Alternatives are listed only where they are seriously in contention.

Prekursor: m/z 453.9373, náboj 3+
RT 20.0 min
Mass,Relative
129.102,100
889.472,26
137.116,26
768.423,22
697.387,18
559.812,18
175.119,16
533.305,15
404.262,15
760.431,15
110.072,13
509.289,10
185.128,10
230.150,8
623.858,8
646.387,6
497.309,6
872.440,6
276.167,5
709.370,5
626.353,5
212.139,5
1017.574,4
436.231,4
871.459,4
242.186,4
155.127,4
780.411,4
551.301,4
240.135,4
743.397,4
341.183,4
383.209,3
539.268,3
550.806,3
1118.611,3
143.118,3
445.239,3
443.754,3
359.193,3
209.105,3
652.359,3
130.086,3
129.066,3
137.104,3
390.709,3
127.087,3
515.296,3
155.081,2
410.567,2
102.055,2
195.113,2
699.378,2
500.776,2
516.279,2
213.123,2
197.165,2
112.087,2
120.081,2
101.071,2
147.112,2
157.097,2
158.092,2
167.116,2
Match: LKTKENLEKTR, 99%
Modified residues: none
Elemental formula: C58H106N18O19
Calculated mass: 1358.7882 Da
Error: +1.4 ppm
Matched intensity: 47%
Neutral mass: 1358.790 Da
Stretches of unproven order: none
Fragment annotation:
ion	m/z
y1	175.119
y2	276.167
y3	404.262
y4	533.305
y5	646.387
y6	760.431
y7	889.472
y7++	445.239
y8	1017.574
y8++	509.289
y9	1118.611
y9++	559.812
y10++	623.858
b2	242.186
y1-NH3	158.092
y4-H2O	515.296
y4-NH3	516.279
y6-NH3	743.397
y7-H2O	871.459
y7-NH3	872.440
y7-H2O++	436.231
y8-NH3++	500.776
y9-H2O++	550.806
y9-NH3++	551.301
b6-NH3	697.387
internal-KT-H2O	212.139
internal-KT	230.150
internal-TKE-H2O	341.183
internal-TKE	359.193
imm. E	102.055
imm. R-NH3	112.087

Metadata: Species of origin: Homo sapiens. Experimental condition: material: breast tumour tissue (FFPE) spiked with super-SILAC mix. The digest was prepared with trypsin. Fragmentation technique: HCD.